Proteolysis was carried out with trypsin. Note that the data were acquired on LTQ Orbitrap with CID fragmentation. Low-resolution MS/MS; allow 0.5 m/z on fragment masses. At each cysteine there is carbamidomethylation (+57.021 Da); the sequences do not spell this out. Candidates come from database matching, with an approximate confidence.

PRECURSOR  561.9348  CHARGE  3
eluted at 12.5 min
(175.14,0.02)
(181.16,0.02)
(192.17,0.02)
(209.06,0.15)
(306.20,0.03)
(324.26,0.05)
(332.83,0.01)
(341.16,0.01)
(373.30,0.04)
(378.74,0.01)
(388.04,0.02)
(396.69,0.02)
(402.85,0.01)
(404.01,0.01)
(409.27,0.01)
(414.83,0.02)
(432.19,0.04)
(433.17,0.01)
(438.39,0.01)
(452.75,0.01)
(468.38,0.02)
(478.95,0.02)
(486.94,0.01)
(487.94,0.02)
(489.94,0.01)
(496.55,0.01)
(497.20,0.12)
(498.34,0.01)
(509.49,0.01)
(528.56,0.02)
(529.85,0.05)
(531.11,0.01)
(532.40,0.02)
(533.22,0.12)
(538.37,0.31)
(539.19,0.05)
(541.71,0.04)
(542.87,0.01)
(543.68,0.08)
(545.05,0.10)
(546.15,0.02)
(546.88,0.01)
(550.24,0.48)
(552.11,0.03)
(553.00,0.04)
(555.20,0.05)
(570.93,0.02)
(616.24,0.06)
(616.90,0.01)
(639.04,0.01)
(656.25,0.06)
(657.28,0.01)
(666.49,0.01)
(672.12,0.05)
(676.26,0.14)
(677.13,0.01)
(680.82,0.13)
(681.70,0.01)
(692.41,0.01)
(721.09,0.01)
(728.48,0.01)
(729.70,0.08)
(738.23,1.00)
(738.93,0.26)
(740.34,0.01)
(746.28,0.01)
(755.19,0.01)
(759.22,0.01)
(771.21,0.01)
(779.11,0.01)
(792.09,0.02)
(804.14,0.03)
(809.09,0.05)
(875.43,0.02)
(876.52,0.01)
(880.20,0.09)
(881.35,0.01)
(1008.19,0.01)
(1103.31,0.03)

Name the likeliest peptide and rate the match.
AHDENNQAKMGDVVR
Reliability: 99%

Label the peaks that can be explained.
545.05,y5
676.26,y6
804.14,y7
616.24,y11++
680.82,y12++
738.23,y13++
538.37,y14+++
209.06,b2
324.26,b3
809.09,b7
880.20,b8
656.25,b12++
550.24,y10-H2O++ or b5-NH3
546.15,y5 isotope
677.13,y6 isotope
881.35,b8 isotope

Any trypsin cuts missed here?
It contains 1, located after K9.

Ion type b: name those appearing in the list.
b2, b3, b7, b8 and b12.

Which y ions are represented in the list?
y5, y6, y7, y11, y12, y13 and y14.